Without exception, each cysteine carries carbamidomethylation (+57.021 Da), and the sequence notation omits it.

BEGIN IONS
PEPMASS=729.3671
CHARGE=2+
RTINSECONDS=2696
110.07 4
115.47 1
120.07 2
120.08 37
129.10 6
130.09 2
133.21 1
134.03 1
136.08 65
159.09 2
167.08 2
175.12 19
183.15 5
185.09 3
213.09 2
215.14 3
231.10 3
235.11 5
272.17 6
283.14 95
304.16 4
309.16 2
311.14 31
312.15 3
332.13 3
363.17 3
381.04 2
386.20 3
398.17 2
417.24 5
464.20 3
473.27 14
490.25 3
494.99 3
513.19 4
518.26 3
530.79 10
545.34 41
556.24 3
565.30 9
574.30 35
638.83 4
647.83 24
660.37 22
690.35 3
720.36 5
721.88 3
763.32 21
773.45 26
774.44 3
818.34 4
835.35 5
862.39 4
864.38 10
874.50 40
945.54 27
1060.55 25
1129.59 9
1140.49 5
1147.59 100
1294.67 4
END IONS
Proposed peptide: YFSDATLDKIER (firm, 99%)
Precursor mass error: -0.1 ppm; Bond coverage: 11 of 11; Species: Homo sapiens
Marked peaks: Imm-F 120.08; Imm-Y 136.08; y1 175.12; int. TL 215.14; int. FS 235.11; a2 283.14; y2 304.16; b2 311.14; b3 398.17; y3 417.24; y8++ 473.27; b4 513.19; y9++ 530.79; y4 545.34; y10-H2O++ 565.30; y10++ 574.30; y11-H2O++ 638.83; y11++ 647.83; y5 660.37; precursor-H2O++ 720.36; y6 773.45; y7 874.50; y8 945.54; y9 1060.55; y10-H2O 1129.59; y10 1147.59; y11 1294.67

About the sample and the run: The analysed material came from Homo sapiens. The fragments were produced by HCD.